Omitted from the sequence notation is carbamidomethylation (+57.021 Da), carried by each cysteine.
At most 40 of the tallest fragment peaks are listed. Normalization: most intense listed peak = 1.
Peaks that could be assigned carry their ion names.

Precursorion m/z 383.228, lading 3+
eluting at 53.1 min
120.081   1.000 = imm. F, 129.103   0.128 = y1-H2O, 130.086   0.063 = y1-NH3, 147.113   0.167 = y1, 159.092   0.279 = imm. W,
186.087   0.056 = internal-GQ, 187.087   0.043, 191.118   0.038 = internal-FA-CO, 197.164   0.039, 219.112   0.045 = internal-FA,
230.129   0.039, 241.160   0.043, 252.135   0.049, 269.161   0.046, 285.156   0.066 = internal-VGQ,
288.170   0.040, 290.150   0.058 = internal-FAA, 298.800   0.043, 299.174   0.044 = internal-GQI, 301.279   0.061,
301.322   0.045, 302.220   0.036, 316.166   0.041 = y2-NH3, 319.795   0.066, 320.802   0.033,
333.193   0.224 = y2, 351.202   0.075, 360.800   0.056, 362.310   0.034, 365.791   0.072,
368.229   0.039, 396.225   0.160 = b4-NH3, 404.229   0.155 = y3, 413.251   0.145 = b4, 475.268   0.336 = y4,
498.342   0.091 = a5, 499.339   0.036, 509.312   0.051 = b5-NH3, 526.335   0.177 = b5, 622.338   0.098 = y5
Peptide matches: {"KVGQIFAAWK": 0.80, "KVGQLFAAWK": 0.20}
These differ only by I and L, which have the same mass.
Measured neutral mass: 1146.662 Da

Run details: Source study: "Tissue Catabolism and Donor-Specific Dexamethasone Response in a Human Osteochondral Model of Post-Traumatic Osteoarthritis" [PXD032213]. Organism: Homo sapiens. Sample details: material: articular cartilage; clinical group: normal (Collins grade 0-1); treatment: no treatment; time: 21 days culture; medium: low-glucose phenol red-free DMEM. Proteolysis: trypsin. The fragmentation method was HCD, and the measurements were made on Q Exactive HF-X.